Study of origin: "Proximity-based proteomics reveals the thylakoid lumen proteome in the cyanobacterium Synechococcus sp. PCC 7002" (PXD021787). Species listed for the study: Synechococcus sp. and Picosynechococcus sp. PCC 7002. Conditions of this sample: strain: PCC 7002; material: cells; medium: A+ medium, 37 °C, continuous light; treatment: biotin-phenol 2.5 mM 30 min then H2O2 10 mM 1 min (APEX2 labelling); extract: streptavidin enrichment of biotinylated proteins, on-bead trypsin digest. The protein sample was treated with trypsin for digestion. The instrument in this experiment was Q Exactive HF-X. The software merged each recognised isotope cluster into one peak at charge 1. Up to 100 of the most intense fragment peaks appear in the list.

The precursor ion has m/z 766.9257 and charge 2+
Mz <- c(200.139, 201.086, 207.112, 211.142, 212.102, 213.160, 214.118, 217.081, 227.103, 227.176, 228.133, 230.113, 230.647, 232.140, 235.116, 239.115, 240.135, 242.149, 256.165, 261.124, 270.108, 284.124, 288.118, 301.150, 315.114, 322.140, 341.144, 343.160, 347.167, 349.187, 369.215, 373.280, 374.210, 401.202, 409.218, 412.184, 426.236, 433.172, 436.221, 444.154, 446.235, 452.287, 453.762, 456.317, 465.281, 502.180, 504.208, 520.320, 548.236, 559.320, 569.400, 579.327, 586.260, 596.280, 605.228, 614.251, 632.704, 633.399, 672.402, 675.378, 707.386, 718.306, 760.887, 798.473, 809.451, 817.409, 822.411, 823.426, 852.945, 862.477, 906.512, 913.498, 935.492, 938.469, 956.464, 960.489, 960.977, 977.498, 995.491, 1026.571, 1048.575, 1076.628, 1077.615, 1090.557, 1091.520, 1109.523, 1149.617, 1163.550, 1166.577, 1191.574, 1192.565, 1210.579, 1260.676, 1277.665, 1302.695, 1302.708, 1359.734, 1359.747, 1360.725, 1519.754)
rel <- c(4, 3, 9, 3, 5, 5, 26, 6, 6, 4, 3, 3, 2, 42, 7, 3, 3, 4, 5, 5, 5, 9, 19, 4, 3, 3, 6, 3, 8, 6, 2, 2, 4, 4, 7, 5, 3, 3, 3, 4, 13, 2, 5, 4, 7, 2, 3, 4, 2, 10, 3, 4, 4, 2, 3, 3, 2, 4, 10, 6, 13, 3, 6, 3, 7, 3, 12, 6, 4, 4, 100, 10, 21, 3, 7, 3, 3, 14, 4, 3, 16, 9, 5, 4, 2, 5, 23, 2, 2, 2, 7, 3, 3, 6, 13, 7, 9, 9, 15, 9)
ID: AAIQTLLDQGLAYR
Match confidence: 99%
Lower-ranked matches: nothing close
Mods: none
Calculated mass: 1531.8358 Da
Error: +0.7 ppm
Matched intensity: 16%
Bond coverage: 8 of 13
Protein match: Glutamate--tRNA ligase (gltX, P31970)
Precursor neutral mass: 1531.837 Da
Order not shown by the fragments: A1-I3, G10-L11, A12-R14
Peaks accounted for: 256.17 b3 | 409.22 y3 | 579.33 y5 | 707.39 y6 | 809.45 b8-NH3 | 822.41 y7 | 935.49 y8 | 1048.58 y9 | 1149.62 y10 | 1260.68 y11-NH3 | 1277.67 y11